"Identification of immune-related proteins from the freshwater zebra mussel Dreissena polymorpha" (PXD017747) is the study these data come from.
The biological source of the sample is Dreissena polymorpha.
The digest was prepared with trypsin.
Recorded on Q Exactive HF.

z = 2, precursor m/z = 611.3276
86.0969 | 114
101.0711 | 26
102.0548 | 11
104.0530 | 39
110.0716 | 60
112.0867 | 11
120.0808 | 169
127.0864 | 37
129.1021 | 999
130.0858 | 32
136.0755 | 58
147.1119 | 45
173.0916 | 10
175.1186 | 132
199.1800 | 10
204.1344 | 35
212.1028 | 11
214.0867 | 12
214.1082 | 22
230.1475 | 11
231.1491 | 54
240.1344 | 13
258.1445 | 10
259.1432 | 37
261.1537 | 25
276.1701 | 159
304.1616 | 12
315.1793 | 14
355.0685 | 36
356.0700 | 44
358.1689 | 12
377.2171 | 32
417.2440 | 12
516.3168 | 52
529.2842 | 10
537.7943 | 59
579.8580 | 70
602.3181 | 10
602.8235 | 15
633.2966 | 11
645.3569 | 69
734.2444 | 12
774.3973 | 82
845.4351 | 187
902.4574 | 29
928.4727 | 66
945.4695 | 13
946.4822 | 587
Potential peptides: {"FKTAEEVIER": "99%"}
Chemical formula: C54H88N14O18
Intensity explained: 52%
Bonds covered: 9 of 9
Taxon: Dreissena polymorpha
Precursor neutral mass: 1220.641 Da
Order not shown by the fragments: none
Peak labels: y8 946.4822, y7 845.4351, immonium F 120.0808, b2 276.1701, y1 175.1186, immonium L/I 86.0969, y6 774.3973, y5 645.3569, y8-H2O 928.4727, y9²⁺ 537.7943, y4 516.3168, b2-NH3 259.1432, b3 377.2171, precursor-H2O²⁺ iso1 602.8235, y3 417.2440, y2 304.1616, immonium E 102.0548, int KT 230.1475, immonium R-NH3 112.0867, precursor-H2O²⁺ 602.3181, int TA 173.0916, y9-NH3²⁺ 529.2842